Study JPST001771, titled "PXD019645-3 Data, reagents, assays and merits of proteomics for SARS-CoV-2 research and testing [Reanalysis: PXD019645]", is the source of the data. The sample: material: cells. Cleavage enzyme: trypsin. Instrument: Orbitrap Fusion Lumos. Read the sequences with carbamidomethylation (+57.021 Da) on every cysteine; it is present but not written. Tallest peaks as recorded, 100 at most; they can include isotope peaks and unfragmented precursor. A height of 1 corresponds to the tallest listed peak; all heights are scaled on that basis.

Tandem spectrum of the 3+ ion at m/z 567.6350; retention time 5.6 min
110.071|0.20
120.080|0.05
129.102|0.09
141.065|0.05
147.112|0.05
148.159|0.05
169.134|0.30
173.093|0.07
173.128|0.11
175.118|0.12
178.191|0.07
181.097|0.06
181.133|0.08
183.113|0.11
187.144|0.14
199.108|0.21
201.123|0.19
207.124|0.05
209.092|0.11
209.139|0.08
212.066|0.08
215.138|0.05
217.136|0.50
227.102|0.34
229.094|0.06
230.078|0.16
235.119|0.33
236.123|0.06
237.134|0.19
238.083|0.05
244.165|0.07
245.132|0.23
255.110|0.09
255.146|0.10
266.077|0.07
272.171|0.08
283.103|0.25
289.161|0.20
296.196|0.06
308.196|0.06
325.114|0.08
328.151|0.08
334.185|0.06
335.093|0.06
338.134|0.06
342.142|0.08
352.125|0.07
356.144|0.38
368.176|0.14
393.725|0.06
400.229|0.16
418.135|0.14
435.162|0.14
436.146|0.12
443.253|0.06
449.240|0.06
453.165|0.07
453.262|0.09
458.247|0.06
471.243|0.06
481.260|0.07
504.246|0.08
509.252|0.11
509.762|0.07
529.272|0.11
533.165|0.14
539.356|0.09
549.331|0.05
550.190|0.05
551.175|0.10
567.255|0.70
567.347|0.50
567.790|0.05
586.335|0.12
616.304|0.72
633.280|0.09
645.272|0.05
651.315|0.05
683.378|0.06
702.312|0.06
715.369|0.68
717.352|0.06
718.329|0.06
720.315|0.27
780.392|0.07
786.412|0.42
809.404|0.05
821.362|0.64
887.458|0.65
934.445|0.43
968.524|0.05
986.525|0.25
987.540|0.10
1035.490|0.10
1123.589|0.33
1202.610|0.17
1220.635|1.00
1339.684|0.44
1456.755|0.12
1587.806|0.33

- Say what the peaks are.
  175.118 → y1 +R
272.171 → y2 +P
400.229 → y3 +Q
529.272 → y4 +E
616.304 → y5 +S
786.412 → y7 +AV
887.458 → y8 +T
1123.589 → y10 +HV
1220.635 → y11 +P
1456.755 → y13 +VH
1587.806 → y14 +M
245.132 → b2 +IM
481.260 → b4 +VH
715.369 → b6 +PH
458.247 → b8++ +VT
986.525 → b9 +A
255.146 → y2-NH3
1339.684 → y12-H2O
449.240 → b8-H2O++
217.136 → a2
453.262 → a4
173.093 → internal-TA
173.128 → internal-VT-CO
183.113 → internal-VT-H2O
201.123 → internal-VT
207.124 → internal-HP-CO
209.139 → internal-VH-CO
235.119 → internal-HP
237.134 → internal-VH
334.185 → internal-VHP
368.176 → internal-MVH
471.243 → internal-VHPH
110.071 → immonium H
236.123 → internal-HP iso1

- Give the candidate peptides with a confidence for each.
  1. IMVHPHVTAVSEQPR, confident

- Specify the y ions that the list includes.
  y1, y2, y3, y4, y5, y7, y8, y10, y11, y13 and y14.